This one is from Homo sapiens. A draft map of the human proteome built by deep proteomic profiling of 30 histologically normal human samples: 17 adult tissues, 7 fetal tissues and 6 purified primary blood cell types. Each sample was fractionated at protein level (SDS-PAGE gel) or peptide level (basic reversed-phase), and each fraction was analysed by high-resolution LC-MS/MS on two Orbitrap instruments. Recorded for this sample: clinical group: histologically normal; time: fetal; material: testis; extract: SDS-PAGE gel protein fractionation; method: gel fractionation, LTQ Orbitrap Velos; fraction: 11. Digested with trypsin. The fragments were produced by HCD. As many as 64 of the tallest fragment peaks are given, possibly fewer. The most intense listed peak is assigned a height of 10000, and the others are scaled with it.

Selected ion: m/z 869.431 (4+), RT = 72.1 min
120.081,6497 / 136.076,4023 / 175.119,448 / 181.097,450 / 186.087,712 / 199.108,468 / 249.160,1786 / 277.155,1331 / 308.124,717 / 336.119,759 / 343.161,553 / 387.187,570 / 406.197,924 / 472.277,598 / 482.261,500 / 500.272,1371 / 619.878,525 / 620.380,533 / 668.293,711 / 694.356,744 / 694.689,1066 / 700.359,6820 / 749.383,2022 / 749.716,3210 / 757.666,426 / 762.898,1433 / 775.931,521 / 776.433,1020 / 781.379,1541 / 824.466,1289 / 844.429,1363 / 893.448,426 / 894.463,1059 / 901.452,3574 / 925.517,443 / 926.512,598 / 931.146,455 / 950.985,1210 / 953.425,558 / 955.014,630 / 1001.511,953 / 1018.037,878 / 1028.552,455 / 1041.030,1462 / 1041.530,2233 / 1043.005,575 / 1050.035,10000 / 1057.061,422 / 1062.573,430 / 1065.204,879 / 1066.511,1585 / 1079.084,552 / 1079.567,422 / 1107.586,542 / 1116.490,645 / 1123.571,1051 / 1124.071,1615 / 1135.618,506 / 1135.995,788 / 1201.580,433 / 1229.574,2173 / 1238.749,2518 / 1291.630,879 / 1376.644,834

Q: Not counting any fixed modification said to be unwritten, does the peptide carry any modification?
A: Yes, record oxidation on M19.

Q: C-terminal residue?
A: It is arginine (R).

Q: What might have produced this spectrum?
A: LYEFDLIDGYFPTVNYTTM(ox)IHTPENPVIR
Conf.: 0.99

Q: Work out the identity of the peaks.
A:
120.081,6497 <immonium F> / 136.076,4023 <immonium Y> / 175.119,448 <y1> / 181.097,450 <PT-18 internal> / 186.087,712 <?> / 199.108,468 <PT internal> / 249.160,1786 <a2> / 277.155,1331 <b2> / 308.124,717 <?> / 336.119,759 <DGY internal> / 343.161,553 <?> / 387.187,570 <?> / 406.197,924 <b3> / 472.277,598 <?> / 482.261,500 <?> / 500.272,1371 <?> / 619.878,525 <?> / 620.380,533 <?> / 668.293,711 <b5> / 694.356,744 <?> / 694.689,1066 <?> / 700.359,6820 <y18(3+)> / 749.383,2022 <y19(3+)> / 749.716,3210 <y19(3+) 13C> / 757.666,426 <?> / 762.898,1433 <y13(2+)> / 775.931,521 <?> / 776.433,1020 <?> / 781.379,1541 <b6> / 824.466,1289 <y7> / 844.429,1363 <y14(2+)> / 893.448,426 <?> / 894.463,1059 <b7> / 901.452,3574 <y15(2+)> / 925.517,443 <y8> / 926.512,598 <?> / 931.146,455 <?> / 950.985,1210 <y16(2+)> / 953.425,558 <?> / 955.014,630 <?> / 1001.511,953 <y17(2+)> / 1018.037,878 <y18-64(2+)> / 1028.552,455 <?> / 1041.030,1462 <y18-18(2+)> / 1041.530,2233 <y18-17(2+)> / 1043.005,575 <?> / 1050.035,10000 <y18(2+)> / 1057.061,422 <?> / 1062.573,430 <y9> / 1065.204,879 <?> / 1066.511,1585 <b9> / 1079.084,552 <?> / 1079.567,422 <?> / 1107.586,542 <?> / 1116.490,645 <?> / 1123.571,1051 <y19(2+)> / 1124.071,1615 <y19(2+) 13C> / 1135.618,506 <?> / 1135.995,788 <?> / 1201.580,433 <a10> / 1229.574,2173 <b10> / 1238.749,2518 <?> / 1291.630,879 <?> / 1376.644,834 <b11>

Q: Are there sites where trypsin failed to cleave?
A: Count: 0.

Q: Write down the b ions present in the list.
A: b2, b3, b5, b6, b7, b9, b10 and b11.

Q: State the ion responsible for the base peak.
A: Assignment for m/z 1050.035: y18(2+), i.e. the last 18 residues (PTVNYTTMIHTPENPVIR), charge 2+.

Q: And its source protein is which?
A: Lanosterol 14-alpha demethylase (CYP51A1, Q16850), residues 475 to 503.